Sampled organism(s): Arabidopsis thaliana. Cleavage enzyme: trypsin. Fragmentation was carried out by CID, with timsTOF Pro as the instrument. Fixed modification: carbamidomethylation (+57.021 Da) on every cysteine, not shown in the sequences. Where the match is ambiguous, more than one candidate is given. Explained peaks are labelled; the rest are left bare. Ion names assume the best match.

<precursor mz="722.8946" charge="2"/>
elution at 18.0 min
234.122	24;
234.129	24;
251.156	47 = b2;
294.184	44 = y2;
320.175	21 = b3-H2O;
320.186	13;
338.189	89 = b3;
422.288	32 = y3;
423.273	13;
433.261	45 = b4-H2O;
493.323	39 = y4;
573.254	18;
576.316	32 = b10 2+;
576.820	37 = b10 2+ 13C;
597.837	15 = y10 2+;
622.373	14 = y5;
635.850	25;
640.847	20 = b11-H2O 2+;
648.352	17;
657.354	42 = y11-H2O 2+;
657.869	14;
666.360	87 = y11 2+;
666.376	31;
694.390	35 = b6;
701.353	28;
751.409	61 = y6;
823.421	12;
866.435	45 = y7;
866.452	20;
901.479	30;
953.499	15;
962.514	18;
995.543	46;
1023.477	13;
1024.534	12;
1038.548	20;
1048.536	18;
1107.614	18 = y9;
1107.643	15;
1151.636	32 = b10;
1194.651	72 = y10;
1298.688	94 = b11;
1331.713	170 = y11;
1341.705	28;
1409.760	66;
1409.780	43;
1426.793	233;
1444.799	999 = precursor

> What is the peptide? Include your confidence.
LHSIKDEEAKFK 99%

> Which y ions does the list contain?
y2, y3, y4, y5, y6, y7, y9, y10 and y11.

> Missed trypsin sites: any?
The missed-cleavage count is 2, with no cut after K5 and K10.